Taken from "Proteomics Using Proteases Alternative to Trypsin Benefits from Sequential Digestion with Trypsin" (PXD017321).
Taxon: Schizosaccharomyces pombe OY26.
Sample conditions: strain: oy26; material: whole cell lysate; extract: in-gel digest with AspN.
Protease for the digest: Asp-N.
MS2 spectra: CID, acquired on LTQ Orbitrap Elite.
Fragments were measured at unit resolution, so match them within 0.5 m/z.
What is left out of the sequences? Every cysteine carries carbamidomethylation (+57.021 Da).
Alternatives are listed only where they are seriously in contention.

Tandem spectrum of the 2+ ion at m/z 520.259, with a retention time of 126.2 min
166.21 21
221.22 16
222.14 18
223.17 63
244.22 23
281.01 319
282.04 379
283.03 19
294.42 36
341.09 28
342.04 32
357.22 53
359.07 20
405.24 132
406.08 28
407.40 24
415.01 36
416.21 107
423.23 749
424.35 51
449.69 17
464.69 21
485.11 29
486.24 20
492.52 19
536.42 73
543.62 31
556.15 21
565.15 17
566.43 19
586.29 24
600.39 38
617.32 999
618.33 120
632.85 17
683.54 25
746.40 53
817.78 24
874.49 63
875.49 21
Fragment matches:
166.21,y1+
223.17,y2+
244.22,b2+
357.22,b3+
405.24,y4-H2O+
406.08,y4-H2O+ isotope
423.23,y4+
424.35,y4+ isotope
536.42,y5+
600.39,b5-NH3+
617.32,b5+
618.33,b5+ isotope
683.54,y6+
746.40,b6+
874.49,b8+
875.49,b8+ isotope
Interpretation: DQIFIEAGF (secure)
Share of listed intensity explained: 66%
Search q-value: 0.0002
Protein match: 3-isopropylmalate dehydratase (leu2, O14289)
Species: Schizosaccharomyces pombe
Observed mass: 1038.503 Da